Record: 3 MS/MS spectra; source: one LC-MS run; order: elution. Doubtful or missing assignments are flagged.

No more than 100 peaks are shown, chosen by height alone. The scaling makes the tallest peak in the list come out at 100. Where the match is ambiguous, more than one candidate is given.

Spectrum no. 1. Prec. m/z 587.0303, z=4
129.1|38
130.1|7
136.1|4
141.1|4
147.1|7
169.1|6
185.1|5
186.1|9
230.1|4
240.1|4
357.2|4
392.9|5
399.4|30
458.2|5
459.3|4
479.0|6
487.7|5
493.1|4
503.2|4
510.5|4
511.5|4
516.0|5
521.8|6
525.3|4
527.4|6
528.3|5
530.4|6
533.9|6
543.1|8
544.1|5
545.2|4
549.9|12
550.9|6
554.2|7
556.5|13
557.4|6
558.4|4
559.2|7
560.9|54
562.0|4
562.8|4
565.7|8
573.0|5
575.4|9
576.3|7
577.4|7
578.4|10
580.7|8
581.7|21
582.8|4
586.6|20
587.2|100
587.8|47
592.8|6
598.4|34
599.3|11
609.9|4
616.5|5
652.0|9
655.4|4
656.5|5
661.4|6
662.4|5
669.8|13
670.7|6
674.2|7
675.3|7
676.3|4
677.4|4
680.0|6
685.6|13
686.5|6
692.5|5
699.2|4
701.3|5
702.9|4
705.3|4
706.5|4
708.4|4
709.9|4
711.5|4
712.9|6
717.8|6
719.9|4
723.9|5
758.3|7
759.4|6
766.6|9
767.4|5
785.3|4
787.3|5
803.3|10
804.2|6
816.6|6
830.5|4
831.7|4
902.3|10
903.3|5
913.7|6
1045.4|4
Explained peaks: no ion series assigned
Peptide candidates: unassigned

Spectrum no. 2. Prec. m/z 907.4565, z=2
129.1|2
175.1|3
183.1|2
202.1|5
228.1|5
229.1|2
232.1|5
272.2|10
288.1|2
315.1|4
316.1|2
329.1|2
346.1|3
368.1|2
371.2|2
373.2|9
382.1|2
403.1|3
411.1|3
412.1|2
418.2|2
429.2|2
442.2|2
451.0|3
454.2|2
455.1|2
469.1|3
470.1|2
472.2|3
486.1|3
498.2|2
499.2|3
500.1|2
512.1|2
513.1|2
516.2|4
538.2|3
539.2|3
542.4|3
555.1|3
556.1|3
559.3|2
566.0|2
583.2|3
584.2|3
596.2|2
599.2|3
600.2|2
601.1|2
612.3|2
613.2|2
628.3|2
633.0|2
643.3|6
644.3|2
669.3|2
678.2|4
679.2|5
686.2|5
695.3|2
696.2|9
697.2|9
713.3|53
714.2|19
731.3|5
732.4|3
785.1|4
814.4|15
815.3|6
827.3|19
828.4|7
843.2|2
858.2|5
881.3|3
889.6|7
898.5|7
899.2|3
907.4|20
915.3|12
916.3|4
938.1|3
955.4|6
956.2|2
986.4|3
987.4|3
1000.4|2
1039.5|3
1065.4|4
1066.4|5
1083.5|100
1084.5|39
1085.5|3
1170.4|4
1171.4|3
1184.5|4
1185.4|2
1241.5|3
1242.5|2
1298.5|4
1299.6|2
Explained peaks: no ion series assigned
Peptide candidates: no peptide assigned

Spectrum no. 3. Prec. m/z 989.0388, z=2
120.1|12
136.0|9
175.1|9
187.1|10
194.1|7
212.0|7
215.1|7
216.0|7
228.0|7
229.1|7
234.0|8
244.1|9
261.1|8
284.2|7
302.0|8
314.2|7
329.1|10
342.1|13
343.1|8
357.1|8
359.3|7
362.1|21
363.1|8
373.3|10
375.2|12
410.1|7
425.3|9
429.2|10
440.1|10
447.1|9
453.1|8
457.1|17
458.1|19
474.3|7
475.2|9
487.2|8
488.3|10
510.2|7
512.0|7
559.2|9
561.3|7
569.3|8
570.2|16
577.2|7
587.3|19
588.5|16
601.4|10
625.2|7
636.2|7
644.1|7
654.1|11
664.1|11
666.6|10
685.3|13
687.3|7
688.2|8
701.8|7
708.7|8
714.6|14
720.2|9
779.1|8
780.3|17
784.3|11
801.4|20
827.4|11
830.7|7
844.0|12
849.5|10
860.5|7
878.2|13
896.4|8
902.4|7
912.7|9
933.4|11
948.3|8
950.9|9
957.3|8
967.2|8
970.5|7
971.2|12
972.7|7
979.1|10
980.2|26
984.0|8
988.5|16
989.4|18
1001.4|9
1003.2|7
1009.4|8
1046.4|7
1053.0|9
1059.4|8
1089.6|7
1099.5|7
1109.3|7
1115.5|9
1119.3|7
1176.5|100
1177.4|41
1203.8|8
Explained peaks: y1 +R = 175.1, y3 +SL = 375.2, y6 +TED = 720.2, y10 = 1176.5, b2 +TL = 215.1, b3 +F = 362.1, b4 +L = 475.2, b7 +LNV = 801.4, y3-H2O = 357.1, b6-NH3 = 685.3, b7-NH3 = 784.3, a2 = 187.1, precursor-H2O++ = 980.2, immonium F = 120.1, immonium Y = 136.0, y10 13C = 1177.4
Peptide candidates:
1. TLFLLNVPPYVTEDSLR - 90%
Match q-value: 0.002
Protein's organism: Drosophila melanogaster

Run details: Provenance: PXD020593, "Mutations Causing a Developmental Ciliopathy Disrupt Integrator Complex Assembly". The study covers Drosophila melanogaster and Homo sapiens. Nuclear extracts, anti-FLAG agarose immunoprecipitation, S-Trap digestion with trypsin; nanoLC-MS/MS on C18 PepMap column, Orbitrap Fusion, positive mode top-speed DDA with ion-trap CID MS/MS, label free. The protease here was trypsin. The measurements were made on Orbitrap Fusion. MS2 resolution: low (0.5 m/z tolerance).